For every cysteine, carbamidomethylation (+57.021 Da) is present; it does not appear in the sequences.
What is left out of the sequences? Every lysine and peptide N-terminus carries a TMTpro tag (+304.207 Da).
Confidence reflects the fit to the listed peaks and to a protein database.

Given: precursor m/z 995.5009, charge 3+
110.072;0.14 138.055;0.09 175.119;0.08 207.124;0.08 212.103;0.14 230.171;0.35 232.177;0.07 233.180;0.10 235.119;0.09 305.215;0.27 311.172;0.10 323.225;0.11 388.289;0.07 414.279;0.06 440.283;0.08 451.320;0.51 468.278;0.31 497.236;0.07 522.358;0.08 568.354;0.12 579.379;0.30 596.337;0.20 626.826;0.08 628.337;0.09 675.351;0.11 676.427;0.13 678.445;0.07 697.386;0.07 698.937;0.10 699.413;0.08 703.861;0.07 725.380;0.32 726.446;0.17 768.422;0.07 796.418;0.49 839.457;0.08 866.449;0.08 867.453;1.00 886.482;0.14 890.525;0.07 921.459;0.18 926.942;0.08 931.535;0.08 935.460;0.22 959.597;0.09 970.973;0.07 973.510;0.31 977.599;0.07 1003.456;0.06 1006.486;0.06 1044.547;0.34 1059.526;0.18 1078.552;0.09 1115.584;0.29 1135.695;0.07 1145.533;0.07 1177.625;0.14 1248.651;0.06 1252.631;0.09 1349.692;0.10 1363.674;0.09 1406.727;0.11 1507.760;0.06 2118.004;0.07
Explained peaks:
ion	m/z
b5	867.453
y1	451.320
b4	796.418
y7	1044.547
b3	725.380
y6	973.510
b1	468.278
y3	579.379
y8	1115.584
cleaved tag	305.215
b15++	935.460
b2	596.337
y18++	1059.526
y4	726.446
imm(H)	110.072
internal-PN	212.103
y5	886.482
b8	1177.625
y10++	675.351
y11	1406.727
y10	1349.692
internal-PNV	311.172
internal-PH	235.119
b7	1078.552
b10	1363.674
y9	1252.631
b15-NH3++	926.942
y9++	626.826
a5	839.457
a1	440.283
y2	522.358
internal-PH-CO	207.124
a3	697.386
y11++	703.861
internal-PNVAN[Deamidated]	497.236
b16++	970.973
a4	768.422
b9	1248.651
y12	1507.760
b17++	1006.486
Proposed peptide: YQEAAPNVAN[Deamidated]NTGPHAASCFGAK, moderate; or YQEAAPNVANN[Deamidated]TGPHAASCFGAK, very low
The fragments leave the site open.

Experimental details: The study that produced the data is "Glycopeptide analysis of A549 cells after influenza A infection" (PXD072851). Conditions of this sample: organism: Homo sapiens; influenza A virus; strain: A549; material: cells; fraction: F13. The protease used was trypsin. Fragmentation = HCD.